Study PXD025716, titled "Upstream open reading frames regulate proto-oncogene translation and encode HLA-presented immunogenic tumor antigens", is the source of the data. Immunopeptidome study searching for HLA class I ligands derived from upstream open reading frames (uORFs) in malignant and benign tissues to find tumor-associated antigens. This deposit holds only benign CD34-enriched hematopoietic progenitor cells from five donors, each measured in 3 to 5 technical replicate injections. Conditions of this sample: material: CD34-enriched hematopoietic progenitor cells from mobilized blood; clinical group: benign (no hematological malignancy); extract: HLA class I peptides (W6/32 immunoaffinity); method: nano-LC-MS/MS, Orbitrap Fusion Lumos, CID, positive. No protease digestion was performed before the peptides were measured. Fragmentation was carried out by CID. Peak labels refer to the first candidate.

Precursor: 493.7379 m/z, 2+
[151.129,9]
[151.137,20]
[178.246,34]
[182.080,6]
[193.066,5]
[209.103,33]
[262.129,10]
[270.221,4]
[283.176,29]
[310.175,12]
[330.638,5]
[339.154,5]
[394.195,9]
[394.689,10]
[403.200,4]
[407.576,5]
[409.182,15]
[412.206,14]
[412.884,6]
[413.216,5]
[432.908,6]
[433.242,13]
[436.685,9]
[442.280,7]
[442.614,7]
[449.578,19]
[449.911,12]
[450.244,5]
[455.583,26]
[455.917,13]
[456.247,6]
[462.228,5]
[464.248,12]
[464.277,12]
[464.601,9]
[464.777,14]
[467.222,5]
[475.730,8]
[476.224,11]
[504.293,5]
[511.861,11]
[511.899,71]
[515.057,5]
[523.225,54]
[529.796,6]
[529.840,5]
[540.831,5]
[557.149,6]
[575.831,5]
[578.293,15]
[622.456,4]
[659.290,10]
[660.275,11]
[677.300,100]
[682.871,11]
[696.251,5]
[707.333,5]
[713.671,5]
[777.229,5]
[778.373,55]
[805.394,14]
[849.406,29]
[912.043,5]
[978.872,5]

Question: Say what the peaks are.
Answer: 677.300 -> b7, 778.373 -> y7, 523.225 -> b5, 209.103 -> b2, 283.176 -> PGK internal, 849.406 -> y8, 409.182 -> b4, 578.293 -> y5, 805.394 -> b8, 310.175 -> y2, 464.248 -> y4, 660.275 -> b7-17, 394.689 -> b8-17(2+), 659.290 -> b7-18, 262.129 -> b3-18, 394.195 -> b8-18(2+), 182.080 -> y1, 339.154 -> b7(2+), 707.333 -> y6, 330.638 -> b7-17(2+), 403.200 -> b8(2+)

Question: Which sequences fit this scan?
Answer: HAAENPGKY
Certainty: 99%

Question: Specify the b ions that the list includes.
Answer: b2, b4, b5, b7 and b8.

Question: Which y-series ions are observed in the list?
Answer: y1, y2, y4, y5, y6, y7 and y8.

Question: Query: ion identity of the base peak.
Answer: The ion b7 gives the peak at m/z 677.300; it corresponds to the first 7 residues (HAAENPG), charge 1+.

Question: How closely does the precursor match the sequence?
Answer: Calc. m/z 493.7381, error -0.5 ppm.